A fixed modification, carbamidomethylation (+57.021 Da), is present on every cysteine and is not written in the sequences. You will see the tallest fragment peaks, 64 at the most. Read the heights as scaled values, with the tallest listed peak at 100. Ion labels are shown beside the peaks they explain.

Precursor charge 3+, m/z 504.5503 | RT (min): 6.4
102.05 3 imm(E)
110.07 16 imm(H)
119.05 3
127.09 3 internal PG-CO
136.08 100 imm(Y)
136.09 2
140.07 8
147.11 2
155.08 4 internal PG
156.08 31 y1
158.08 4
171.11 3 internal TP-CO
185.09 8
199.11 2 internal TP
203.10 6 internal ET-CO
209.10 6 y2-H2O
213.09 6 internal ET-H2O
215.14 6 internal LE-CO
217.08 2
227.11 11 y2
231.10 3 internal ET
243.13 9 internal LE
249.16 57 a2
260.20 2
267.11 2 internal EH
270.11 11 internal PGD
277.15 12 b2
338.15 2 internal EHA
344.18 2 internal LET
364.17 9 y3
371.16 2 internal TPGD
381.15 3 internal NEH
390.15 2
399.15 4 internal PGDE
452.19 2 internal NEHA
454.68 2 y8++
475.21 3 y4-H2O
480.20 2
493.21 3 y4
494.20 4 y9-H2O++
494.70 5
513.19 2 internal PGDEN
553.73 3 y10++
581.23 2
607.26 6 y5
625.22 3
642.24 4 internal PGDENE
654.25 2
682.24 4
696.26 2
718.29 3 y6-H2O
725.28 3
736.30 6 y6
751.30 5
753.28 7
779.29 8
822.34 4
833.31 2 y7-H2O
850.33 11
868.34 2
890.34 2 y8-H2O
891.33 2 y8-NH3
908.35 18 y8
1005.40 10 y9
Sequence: YLETPGDENEHAH
Conf.: 0.99
Could also be: none
Theoretical neutral mass: 1510.6325 Da | Share of listed intensity explained: 81% | Backbone bonds with an ion: 10 of 12 | Protein: Amyloid-beta precursor protein (APP, P05067) | Residues: 378-390 | Species: Homo sapiens | Stretches of unproven order: Y1-L2, G6-D7

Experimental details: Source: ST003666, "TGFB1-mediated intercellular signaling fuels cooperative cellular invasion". Sample source (organism): Homo sapiens. Experimental condition: material: conditioned medium; strain: follower subpopulation. The proteins had been digested by trypsin. Instrument used: Thermo Orbitrap Fusion Lumos Tribrid. Fragmentation used: HCD.